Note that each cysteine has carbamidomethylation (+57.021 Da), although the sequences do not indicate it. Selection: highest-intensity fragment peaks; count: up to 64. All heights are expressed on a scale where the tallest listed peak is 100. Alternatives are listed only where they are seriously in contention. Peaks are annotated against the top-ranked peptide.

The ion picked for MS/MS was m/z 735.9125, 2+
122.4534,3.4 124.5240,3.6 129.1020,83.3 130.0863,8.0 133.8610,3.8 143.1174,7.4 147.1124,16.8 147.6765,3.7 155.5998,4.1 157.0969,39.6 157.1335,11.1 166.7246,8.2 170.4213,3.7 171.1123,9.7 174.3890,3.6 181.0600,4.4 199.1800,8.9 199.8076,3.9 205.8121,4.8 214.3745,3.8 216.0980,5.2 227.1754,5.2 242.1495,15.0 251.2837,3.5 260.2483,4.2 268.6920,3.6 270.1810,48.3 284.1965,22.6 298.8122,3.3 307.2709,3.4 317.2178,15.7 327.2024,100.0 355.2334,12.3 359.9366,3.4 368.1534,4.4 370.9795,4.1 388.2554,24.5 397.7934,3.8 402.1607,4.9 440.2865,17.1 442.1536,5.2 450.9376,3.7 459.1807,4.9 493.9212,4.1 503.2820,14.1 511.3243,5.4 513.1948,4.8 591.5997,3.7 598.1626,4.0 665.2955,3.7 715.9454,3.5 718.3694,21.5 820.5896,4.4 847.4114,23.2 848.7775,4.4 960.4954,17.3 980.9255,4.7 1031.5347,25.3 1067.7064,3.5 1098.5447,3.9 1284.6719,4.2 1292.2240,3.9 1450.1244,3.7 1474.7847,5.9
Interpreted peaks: 129.1020 [a1], 130.0863 [y1-NH3], 143.1174 [internal LG-CO], 147.1124 [y1], 157.0969 [b1], 171.1123 [internal LG], 216.0980 [internal SQ], 242.1495 [internal GLA], 270.1810 [b2], 284.1965 [internal LGL], 317.2178 [y3], 327.2024 [b3], 355.2334 [internal LGLA], 388.2554 [y4], 402.1607 [internal SQDA], 440.2865 [b4], 503.2820 [y5], 511.3243 [b5], 718.3694 [y7], 847.4114 [y8], 960.4954 [y9], 1031.5347 [y10]
Peptide candidates:
  [Carbamyl]-ILGLAIESQDAGIK [firm]
Modified residues: carbamylation on the N-terminus
Matched intensity: 74%
From protein: Synaptosomal-associated protein 23 (SNAP23, O00161)
Species: Homo sapiens
Precursor neutral mass: 1469.810 Da

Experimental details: The biological material was derived from Homo sapiens. Sample conditions: clinical group: histologically normal; time: adult; material: platelets; extract: basic reversed-phase peptide fractionation; method: basic reversed-phase fractionation, LTQ Orbitrap Velos; fraction: 16. Protein digestion was performed with trypsin. Tandem mass spectra were obtained by HCD.